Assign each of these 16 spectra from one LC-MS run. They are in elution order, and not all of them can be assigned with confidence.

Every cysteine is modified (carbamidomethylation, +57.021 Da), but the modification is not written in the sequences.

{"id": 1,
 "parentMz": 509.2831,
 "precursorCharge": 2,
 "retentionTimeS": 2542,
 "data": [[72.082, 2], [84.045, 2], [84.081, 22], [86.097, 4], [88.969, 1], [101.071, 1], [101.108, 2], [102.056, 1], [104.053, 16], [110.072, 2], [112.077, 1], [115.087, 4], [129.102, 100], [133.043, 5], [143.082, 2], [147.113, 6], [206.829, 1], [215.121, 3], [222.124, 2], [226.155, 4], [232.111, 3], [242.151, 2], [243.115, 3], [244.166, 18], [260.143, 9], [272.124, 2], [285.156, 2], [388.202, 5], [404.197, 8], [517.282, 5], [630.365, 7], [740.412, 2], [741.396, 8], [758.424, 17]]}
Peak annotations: 147.11 (y1 +K) | 244.17 (y2 +P) | 404.20 (y3 +C) | 517.28 (y4 +L) | 630.37 (y5 +L) | 758.42 (y6 +Q) | 260.14 (b2 +MK) | 388.20 (b3 +Q) | 129.10 (y1-H2O) | 226.16 (y2-H2O) | 741.40 (y6-NH3) | 243.12 (b2-NH3) | 84.05 (imm(Q-NH3)) | 84.08 (imm(K-NH3)) | 86.10 (imm(L/I)) | 101.07 (imm(Q)) | 101.11 (imm(K)) | 104.05 (imm(M)) | 133.04 (imm(C(cam)))
Shortlist:
1) MKQLLCPK - 0.99

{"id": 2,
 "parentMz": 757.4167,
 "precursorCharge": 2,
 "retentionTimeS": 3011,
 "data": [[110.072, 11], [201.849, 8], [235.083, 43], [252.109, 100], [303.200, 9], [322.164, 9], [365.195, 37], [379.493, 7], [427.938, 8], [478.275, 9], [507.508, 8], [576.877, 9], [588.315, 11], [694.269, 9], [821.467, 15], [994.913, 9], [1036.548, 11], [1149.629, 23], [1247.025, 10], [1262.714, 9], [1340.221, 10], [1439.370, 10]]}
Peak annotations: 821.47 (y7) | 1036.55 (y9 +TN) | 1149.63 (y10 +L) | 1262.71 (y11 +L) | 252.11 (b2 +NH) | 365.20 (b3 +L) | 478.28 (b4 +L) | 235.08 (b2-NH3) | 110.07 (imm(H))
Shortlist:
1) NHLLTNPHNNIVK - 0.90

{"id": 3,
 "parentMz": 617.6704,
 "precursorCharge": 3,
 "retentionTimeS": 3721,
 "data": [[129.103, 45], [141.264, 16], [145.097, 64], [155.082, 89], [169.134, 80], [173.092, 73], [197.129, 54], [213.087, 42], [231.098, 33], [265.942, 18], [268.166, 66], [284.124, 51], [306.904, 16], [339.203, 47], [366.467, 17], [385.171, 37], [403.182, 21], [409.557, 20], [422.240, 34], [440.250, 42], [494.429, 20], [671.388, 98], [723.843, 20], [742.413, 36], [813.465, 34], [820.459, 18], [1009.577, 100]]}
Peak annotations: 671.39 (y6) | 742.41 (y7 +A) | 813.47 (y8 +A) | 1009.58 (y10 +PV) | 173.09 (b2 +AT) | 403.18 (b4 +ET) | 129.10 (y1-H2O) | 155.08 (b2-H2O) | 284.12 (b3-H2O) | 385.17 (b4-H2O) | 145.10 (a2) | 169.13 (internal PV-CO) | 197.13 (internal PV) | 213.09 (internal TE-H2O) | 231.10 (internal TE) | 268.17 (internal PVA) | 339.20 (internal PVAA) | 440.25 (internal PVAAT)
Shortlist:
1) ATETPVAATPVAAPGDRVK - 0.90

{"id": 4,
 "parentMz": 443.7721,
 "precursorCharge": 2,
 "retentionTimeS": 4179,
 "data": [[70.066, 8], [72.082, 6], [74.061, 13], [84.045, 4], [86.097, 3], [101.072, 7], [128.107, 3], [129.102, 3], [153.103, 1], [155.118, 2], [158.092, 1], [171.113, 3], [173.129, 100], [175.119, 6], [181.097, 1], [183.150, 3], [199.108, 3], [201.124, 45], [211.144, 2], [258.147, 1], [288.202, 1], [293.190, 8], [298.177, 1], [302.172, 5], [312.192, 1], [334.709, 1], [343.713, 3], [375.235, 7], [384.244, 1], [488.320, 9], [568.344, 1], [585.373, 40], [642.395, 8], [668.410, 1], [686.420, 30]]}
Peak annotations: 175.12 (y1 +R) | 288.20 (y2 +I) | 375.24 (y3 +S) | 488.32 (y4 +L) | 585.37 (y5 +P) | 293.19 (y5 2+) | 686.42 (y6 +T) | 343.71 (y6 2+) | 201.12 (b2 +TV) | 302.17 (b3 +T) | 158.09 (y1-NH3) | 568.34 (y5-NH3) | 668.41 (y6-H2O) | 334.71 (y6-H2O 2+) | 384.24 (y7-H2O 2+) | 74.06 (a1) | 173.13 (a2) | 171.11 (internal TP-CO) | 181.10 (internal TP-H2O) | 183.15 (internal PL-CO) | 199.11 (internal TP) | 211.14 (internal PL) | 298.18 (internal VTP) | 312.19 (internal TPL) | 70.07 (imm(P)) | 72.08 (imm(V)) | 86.10 (imm(L/I))
Shortlist:
1) TVTPLSIR - 0.99

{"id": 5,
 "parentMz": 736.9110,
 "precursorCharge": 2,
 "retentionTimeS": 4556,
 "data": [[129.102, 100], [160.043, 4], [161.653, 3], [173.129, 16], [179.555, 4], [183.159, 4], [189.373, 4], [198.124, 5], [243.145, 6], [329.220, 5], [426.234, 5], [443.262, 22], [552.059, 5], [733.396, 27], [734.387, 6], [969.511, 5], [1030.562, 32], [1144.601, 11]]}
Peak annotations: 733.40 (y7) | 1030.56 (y10 +PTV) | 1144.60 (y11 +N) | 329.22 (b3 +SIK) | 443.26 (b4 +N) | 129.10 (y1-H2O) | 426.23 (b4-NH3) | 173.13 (a2) | 243.15 (internal KN)
Shortlist:
1) SIKNPTVPGLMSTK - 0.60

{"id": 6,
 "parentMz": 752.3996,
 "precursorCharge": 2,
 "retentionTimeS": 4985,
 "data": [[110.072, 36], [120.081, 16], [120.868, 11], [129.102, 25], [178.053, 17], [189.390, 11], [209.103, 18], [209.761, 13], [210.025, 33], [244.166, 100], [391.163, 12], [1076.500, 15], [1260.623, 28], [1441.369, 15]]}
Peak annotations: 244.17 (y2 +PK) | 1076.50 (b11) | 1260.62 (b13 +AL) | 129.10 (y1-H2O) | 391.16 (internal FGAD) | 120.08 (imm(F))
Shortlist:
1) RASSNGIFGADALPK - 0.60

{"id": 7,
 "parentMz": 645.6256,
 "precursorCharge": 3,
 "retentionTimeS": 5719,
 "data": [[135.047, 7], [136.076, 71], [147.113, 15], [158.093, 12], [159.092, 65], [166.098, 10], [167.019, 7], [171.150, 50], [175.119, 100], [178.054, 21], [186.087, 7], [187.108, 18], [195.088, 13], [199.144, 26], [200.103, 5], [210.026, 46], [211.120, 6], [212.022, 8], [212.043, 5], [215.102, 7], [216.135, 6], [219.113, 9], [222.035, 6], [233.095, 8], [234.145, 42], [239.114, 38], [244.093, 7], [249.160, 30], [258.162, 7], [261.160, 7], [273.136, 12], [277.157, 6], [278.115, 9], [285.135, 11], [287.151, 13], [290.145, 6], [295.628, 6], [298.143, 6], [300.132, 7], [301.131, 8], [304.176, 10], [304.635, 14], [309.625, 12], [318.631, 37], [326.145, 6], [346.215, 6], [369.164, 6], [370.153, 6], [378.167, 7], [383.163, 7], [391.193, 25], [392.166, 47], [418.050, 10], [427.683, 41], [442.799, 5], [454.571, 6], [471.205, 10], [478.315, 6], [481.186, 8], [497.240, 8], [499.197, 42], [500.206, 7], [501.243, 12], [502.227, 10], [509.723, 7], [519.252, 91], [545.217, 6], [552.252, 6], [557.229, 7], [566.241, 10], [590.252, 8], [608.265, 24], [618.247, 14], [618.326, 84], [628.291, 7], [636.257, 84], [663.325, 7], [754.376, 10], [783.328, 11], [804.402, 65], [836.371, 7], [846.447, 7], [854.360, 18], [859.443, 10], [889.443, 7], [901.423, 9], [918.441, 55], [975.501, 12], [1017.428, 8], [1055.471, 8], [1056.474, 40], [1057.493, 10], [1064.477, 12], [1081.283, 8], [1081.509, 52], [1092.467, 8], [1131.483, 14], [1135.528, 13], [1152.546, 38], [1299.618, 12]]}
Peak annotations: 175.12 (y1 +R) | 290.15 (y2 +D) | 391.19 (y3 +T) | 519.25 (y4 +Q) | 618.33 (y5 +V) | 804.40 (y6 +W) | 918.44 (y7 +N) | 1081.51 (y8 +Y) | 1152.55 (y9 +A) | 1299.62 (y10 +F) | 239.11 (b2 +HT) | 370.15 (b3 +M) | 499.20 (b4 +E) | 636.26 (b5 +H) | 318.63 (b5 2+) | 783.33 (b6 +F) | 392.17 (b6 2+) | 854.36 (b7 +A) | 427.68 (b7 2+) | 1017.43 (b8 +Y) | 1131.48 (b9 +N) | 566.24 (b9 2+) | 158.09 (y1-NH3) | 501.24 (y4-H2O) | 502.23 (y4-NH3) | 901.42 (y7-NH3) | 1064.48 (y8-NH3) | 1135.53 (y9-NH3) | 481.19 (b4-H2O) | 618.25 (b5-H2O) | 309.63 (b5-H2O 2+) | 383.16 (b6-H2O 2+) | 500.21 (b8-H2O 2+) | 557.23 (b9-H2O 2+) | 211.12 (a2) | 471.21 (a4) | 608.27 (a5) | 219.11 (internal FA) | 233.10 (internal TM) | 273.14 (internal NW-CO) | 278.12 (internal YN) | 285.14 (internal HF) | 301.13 (internal NW) | 545.22 (internal MEHF) | 136.08 (imm(Y)) | 159.09 (imm(W))
Shortlist:
1) HTMEHFAYNWVQTDR - 0.99

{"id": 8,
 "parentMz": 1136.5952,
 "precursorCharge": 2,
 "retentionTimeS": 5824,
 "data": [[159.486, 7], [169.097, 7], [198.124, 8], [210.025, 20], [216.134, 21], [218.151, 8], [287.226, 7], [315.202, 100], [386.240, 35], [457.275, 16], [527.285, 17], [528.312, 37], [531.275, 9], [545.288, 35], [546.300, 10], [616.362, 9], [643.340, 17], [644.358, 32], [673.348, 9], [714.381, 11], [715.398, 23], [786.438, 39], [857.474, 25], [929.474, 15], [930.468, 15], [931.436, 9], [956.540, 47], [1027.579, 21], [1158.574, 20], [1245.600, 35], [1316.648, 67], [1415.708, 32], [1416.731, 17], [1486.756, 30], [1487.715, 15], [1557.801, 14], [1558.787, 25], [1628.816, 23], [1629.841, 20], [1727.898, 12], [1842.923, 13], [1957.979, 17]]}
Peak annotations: 218.15 (y2 +AK) | 315.20 (y3 +P) | 386.24 (y4 +A) | 457.28 (y5 +A) | 528.31 (y6 +A) | 643.34 (y7 +D) | 714.38 (y8 +A) | 929.47 (y11 +GSA) | 1158.57 (y14 +GTA) | 1245.60 (y15 +S) | 1316.65 (y16 +A) | 1415.71 (y17 +V) | 1486.76 (y18 +A) | 1557.80 (y19 +A) | 1628.82 (y20 +A) | 1727.90 (y21 +V) | 1842.92 (y22 +D) | 545.29 (b5) | 644.36 (b6 +V) | 715.40 (b7 +A) | 786.44 (b8 +A) | 857.47 (b9 +A) | 956.54 (b10 +V) | 1027.58 (b11 +A) | 1558.79 (b18) | 1629.84 (b19 +A) | 1957.98 (b23) | 527.29 (b5-H2O) | 616.36 (a6) | 169.10 (internal AP) | 198.12 (internal SK-H2O) | 216.13 (internal SK)
Shortlist:
1) ITSKDVAAAVASGTAGSAADAAAPAK - 0.99

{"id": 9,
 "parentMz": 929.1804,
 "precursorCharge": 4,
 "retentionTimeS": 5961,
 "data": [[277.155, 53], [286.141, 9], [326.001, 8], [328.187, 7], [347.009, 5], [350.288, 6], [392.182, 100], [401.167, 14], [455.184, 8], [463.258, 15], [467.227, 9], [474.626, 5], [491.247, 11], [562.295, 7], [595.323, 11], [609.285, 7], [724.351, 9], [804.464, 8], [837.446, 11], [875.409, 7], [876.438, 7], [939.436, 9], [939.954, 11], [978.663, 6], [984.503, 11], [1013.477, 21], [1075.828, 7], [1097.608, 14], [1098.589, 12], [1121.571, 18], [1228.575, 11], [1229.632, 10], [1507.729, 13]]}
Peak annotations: 467.23 (y3 +YER) | 595.32 (y4 +K) | 724.35 (y5 +E) | 837.45 (y6 +L) | 984.50 (y7 +F) | 1121.57 (y8 +H) | 1507.73 (y12) | 875.41 (y15 2+ +GAN) | 939.44 (y17 2+ +GA) | 277.16 (b2 +YI) | 392.18 (b3 +D) | 491.25 (b4 +V) | 562.30 (b5 +A) | 463.26 (a4) | 286.14 (internal DVA) | 328.19 (internal IDV) | 401.17 (internal DVAD)
Shortlist:
1) YIDVADPNNEKASSSSSAGAGANGVDDHFLEKYER - 0.90

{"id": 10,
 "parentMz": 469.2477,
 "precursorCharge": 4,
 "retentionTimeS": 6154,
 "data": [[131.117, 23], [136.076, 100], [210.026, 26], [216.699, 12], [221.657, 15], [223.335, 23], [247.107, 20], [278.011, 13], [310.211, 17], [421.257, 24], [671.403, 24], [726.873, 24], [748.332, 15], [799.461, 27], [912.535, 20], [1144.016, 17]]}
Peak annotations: 421.26 (y3 +FVR) | 671.40 (y5 +HL) | 799.46 (y6 +Q) | 912.54 (y7 +L) | 726.87 (y11-NH3 2+) | 136.08 (imm(Y))
Shortlist:
1) IQYQEYHLQHLFVR - 0.90

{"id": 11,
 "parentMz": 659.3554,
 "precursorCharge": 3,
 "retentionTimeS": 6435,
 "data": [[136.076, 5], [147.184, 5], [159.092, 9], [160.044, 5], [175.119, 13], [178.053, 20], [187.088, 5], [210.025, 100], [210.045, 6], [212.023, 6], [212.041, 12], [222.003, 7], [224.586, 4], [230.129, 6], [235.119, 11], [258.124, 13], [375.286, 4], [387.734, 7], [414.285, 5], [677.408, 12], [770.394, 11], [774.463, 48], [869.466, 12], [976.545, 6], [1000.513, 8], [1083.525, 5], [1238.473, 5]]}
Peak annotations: 175.12 (y1 +R) | 677.41 (y6) | 774.46 (y7 +P) | 387.73 (y7 2+) | 258.12 (b2 +AW) | 770.39 (b7) | 869.47 (b8 +V) | 1000.51 (b9 +M) | 230.13 (a2) | 159.09 (imm(W))
Shortlist:
1) AWAGRVEVMTTPGGFLKR - 0.90

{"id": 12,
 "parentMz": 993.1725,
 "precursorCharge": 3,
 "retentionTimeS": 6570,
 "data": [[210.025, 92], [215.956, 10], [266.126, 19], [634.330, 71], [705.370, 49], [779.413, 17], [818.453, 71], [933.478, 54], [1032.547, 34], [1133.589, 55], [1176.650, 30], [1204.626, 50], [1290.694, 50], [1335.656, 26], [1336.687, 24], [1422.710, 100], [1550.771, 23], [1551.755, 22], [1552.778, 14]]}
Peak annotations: 634.33 (y5) | 705.37 (y6 +A) | 818.45 (y7 +I) | 933.48 (y8 +D) | 1032.55 (y9 +V) | 1133.59 (y10 +T) | 1204.63 (y11 +A) | 1335.66 (y12 +M) | 1422.71 (y13 +S) | 1550.77 (y14 +Q) | 779.41 (b7) | 1176.65 (b12) | 1290.69 (b13 +N) | 266.13 (internal HQ)
Shortlist:
1) DRILGSHGAGLVNHQSMATVDIAPNFTR - 0.90

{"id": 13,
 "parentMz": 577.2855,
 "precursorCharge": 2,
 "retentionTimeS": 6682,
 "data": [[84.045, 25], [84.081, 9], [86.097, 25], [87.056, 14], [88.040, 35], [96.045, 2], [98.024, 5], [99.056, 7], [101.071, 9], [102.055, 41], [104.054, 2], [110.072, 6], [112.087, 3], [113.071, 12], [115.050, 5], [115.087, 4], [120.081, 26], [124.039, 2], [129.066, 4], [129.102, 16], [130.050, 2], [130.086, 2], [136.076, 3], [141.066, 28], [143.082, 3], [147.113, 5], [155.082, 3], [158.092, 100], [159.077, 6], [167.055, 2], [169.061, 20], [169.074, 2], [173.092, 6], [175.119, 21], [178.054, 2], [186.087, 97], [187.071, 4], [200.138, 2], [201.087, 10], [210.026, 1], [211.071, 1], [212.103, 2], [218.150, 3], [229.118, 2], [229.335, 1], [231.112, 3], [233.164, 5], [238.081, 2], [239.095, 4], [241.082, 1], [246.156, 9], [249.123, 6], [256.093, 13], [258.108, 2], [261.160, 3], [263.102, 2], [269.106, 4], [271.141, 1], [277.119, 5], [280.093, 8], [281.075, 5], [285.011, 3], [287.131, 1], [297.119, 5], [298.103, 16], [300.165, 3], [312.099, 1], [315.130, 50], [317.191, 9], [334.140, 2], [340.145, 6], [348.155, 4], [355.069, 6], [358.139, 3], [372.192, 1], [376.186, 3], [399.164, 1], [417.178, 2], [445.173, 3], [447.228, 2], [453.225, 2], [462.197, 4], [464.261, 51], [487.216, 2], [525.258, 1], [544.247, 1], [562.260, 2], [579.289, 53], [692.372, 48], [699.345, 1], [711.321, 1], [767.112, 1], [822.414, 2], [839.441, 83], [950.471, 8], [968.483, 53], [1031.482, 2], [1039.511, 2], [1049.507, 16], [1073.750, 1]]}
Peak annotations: 175.12 (y1 +R) | 246.16 (y2 +A) | 317.19 (y3 +A) | 464.26 (y4 +F) | 579.29 (y5 +D) | 692.37 (y6 +L) | 839.44 (y7 +F) | 968.48 (y8 +E) | 1039.51 (y9 +A) | 186.09 (b2 +NA) | 315.13 (b3 +E) | 462.20 (b4 +F) | 300.17 (y3-NH3) | 562.26 (y5-NH3) | 822.41 (y7-NH3) | 950.47 (y8-H2O) | 169.06 (b2-NH3) | 297.12 (b3-H2O) | 298.10 (b3-NH3) | 445.17 (b4-NH3) | 87.06 (a1) | 158.09 (a2) | 115.09 (internal AA-CO) | 143.08 (internal AA) | 173.09 (internal AE-CO) | 201.09 (internal AE) | 229.12 (internal LD) | 233.16 (internal FL-CO) | 249.12 (internal EF-CO) | 261.16 (internal FL) | 263.10 (internal DF) | 277.12 (internal EF) | 334.14 (internal DFA) | 348.16 (internal AEF) | 376.19 (internal FLD) | 84.05 (imm(E-H2O)) | 86.10 (imm(L/I)) | 88.04 (imm(D)) | 102.06 (imm(E)) | 112.09 (imm(R-NH3)) | 120.08 (imm(F))
Shortlist:
1) NAEFLDFAAR - 0.99

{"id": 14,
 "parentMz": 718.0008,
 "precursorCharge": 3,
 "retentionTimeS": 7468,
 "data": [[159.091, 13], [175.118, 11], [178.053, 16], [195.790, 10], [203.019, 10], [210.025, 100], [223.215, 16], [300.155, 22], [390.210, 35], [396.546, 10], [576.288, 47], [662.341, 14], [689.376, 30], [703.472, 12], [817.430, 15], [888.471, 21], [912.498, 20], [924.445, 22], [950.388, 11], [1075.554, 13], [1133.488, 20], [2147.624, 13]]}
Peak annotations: 175.12 (y1 +R) | 390.21 (y4 +GTG) | 576.29 (y5 +W) | 689.38 (y6 +L) | 817.43 (y7 +Q) | 888.47 (y8 +A) | 1133.49 (b10) | 300.16 (internal LAD) | 159.09 (imm(W))
Shortlist:
1) FGRENLADDDMAQLWGTGR - 0.90

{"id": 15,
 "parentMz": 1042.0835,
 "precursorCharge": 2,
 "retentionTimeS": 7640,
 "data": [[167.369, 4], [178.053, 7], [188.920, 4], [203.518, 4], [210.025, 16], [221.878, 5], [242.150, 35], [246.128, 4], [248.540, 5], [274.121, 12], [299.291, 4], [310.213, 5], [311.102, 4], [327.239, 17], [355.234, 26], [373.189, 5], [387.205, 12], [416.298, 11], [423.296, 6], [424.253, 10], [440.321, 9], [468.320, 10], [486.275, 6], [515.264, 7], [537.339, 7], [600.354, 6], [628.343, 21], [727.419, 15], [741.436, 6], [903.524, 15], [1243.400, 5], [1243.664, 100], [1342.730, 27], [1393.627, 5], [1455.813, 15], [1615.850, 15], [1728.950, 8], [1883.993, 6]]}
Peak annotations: 416.30 (y3 +KLR) | 903.52 (y8) | 1243.66 (y11 +PQD) | 1342.73 (y12 +V) | 1455.81 (y13 +I) | 1615.85 (y14 +C) | 242.15 (b3 +IGA) | 355.23 (b4 +L) | 468.32 (b5 +L) | 628.34 (b6 +C) | 741.44 (b7 +I) | 327.24 (a4) | 440.32 (a5) | 600.35 (a6) | 246.13 (internal LC-CO) | 274.12 (internal LC) | 310.21 (internal IVP) | 373.19 (internal CIV) | 387.21 (internal LLC) | 486.28 (internal LCIV)
Shortlist:
1) IGALLCIVPQDTISADKLR - 0.90

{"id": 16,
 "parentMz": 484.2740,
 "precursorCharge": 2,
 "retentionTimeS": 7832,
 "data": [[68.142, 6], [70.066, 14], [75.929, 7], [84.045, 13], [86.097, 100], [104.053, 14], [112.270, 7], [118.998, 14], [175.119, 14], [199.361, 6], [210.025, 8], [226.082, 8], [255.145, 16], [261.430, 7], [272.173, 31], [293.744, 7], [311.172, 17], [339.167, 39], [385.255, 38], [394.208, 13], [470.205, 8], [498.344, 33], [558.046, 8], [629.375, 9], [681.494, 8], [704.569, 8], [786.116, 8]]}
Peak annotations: 175.12 (y1 +R) | 272.17 (y2 +P) | 385.26 (y3 +L) | 498.34 (y4 +L) | 629.38 (y5 +M) | 226.08 (b2 +(pyro)-QN) | 339.17 (b3 +L) | 470.21 (b4 +M) | 255.15 (y2-NH3) | 84.05 (a1) | 311.17 (a3) | 70.07 (imm(P)) | 86.10 (imm(L/I)) | 104.05 (imm(M))
Shortlist:
1) (pyro)-QNLMLLPR - 0.99

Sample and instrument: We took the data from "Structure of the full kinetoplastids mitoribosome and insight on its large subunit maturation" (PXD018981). Species listed for the study: Leishmania tarentolae and Trypanosoma cruzi cruzi. Cryo-EM study of mitoribosomes purified from the kinetoplastid parasites Leishmania tarentolae and Trypanosoma cruzi. Proteomics of the purified mitoribosome samples identifies their protein composition. The two species are analysed separately, without a treatment comparison. Digested with trypsin. Tandem mass spectra were obtained on Q Exactive.